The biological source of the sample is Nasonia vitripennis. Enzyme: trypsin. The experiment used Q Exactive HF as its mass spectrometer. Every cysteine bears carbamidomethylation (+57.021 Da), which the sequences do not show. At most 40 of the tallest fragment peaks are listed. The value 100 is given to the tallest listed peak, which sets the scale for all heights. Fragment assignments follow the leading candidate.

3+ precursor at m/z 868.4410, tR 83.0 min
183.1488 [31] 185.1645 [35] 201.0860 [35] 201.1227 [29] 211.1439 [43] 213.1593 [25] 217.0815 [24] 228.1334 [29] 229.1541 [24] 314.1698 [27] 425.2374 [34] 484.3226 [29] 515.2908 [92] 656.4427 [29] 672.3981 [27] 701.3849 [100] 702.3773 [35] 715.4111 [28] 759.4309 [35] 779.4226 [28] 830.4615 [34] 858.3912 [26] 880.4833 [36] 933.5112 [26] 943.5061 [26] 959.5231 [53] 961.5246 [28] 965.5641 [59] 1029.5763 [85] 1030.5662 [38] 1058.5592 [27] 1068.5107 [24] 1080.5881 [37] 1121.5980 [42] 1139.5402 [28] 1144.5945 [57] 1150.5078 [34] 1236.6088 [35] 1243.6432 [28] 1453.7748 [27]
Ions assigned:
  656.4427 y6
  1029.5763 y9 +PM(+15.99)E
  515.2908 y9²⁺
  1144.5945 y10 +D
  201.0860 b2 +AE
  314.1698 b3 +L
  858.3912 b8
  425.2374 int PLVD
Top candidate: AELVSNDEYEPLVDPM(+15.99)EGVVILR, probability 0.90
Mods: oxidation on M16 | Error: +6.7 ppm | Explained intensity: 26% | Cleavages seen: 6 of 22 | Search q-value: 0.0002 | Taxon: Nasonia vitripennis | Observed mass: 2602.301 Da | Stretches of unproven order: A1-E2, V4-E8, Y9-V13, P15-E17, G18-R23